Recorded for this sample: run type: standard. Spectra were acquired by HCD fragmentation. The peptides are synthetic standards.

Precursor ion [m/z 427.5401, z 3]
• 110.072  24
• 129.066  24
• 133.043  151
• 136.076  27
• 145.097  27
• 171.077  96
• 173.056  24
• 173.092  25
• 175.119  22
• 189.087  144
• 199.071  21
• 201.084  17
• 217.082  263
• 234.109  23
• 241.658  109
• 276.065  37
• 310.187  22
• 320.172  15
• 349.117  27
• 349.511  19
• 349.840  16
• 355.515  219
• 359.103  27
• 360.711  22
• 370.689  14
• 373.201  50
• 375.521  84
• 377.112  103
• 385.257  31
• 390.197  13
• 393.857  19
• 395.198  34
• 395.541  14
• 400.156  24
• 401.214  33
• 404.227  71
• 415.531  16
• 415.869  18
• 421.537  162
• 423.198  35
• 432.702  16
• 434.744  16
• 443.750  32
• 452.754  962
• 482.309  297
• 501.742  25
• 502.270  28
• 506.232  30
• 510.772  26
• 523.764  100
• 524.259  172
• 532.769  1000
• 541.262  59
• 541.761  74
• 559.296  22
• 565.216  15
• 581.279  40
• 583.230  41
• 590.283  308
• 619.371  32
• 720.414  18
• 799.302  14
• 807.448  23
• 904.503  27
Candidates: {"TDC(+57.02)PSTHPPIR": "confident"}
PTMs: carbamidomethylation on C3 | Monoisotopic mass: 1279.5979 Da | Precursor error: +0.4 ppm | Backbone bonds with an ion: 9 of 10 | Stretches of unproven order: P9-I10
Assignments:
175.119,y1 +R
385.257,y3 +PI
482.309,y4 +P
241.658,y4++
619.371,y5 +H
310.187,y5++
720.414,y6 +T
360.711,y6++
807.448,y7 +S
404.227,y7++
904.503,y8 +P
452.754,y8++
532.769,y9++ +C(+57.02)
355.515,y9+++
590.283,y10++ +D
393.857,y10+++
217.082,b2 +TD
377.112,b3 +C(+57.02)
799.302,b7
400.156,b7++
443.750,y8-H2O++
523.764,y9-H2O++
524.259,y9-NH3++
581.279,y10-H2O++
199.071,b2-H2O
359.103,b3-H2O
189.087,a2
349.117,a3
421.537,parent-H2O+++
276.065,internal-DC(+57.02)
423.198,internal-PSTH
110.072,imm(H)
133.043,imm(C(cam))